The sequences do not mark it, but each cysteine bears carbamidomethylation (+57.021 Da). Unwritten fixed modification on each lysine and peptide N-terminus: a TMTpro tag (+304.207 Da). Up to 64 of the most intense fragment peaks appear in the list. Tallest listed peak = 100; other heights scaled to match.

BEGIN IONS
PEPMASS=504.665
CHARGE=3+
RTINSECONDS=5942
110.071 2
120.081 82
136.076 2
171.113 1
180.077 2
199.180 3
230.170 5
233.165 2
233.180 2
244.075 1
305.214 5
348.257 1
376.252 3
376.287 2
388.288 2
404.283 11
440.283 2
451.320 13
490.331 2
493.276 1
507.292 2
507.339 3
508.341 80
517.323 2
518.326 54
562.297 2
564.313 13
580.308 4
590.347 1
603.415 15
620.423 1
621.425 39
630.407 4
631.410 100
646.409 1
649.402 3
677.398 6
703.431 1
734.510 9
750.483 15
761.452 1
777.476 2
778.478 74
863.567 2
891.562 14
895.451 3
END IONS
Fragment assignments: 451.320 [y1], 508.341 [y2], 621.425 [y3], 734.510 [y4], 404.283 [b1], 518.326 [b2], 631.410 [b3], 778.478 [b4], 891.562 [b5], 761.452 [b4-NH3], 376.287 [a1], 490.331 [a2], 603.415 [a3], 750.483 [a4], 863.567 [a5], 171.113 [int. LG], 120.081 [imm F], 305.214 [intact tag]
Top hit: VNLFILGK
Estimated confidence: high, 99%
Molecular formula: C60[13C]14H124N12[15N]4O16
Theoretical neutral mass: 1510.9732 Da
Cleavages seen: 7 of 7
Source protein: Rho GTPase-activating protein 5 (Arhgap5, A6HBI5)
Residues: 596-603
Residues whose order the peaks leave open: none

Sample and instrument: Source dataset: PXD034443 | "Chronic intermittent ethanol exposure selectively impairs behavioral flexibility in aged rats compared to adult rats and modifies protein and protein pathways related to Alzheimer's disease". Sample source (organism): Rattus norvegicus. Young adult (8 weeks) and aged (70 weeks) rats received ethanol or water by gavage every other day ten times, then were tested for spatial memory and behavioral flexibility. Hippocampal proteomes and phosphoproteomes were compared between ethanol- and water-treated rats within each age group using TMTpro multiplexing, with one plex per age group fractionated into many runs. The sample: material: hippocampus; time: young adult (8 weeks old at start); tmt mix: ethanol gavage and water gavage rats; fraction: 6. The protease used was trypsin. The mass spectrometer used for acquisition was Q Exactive HF.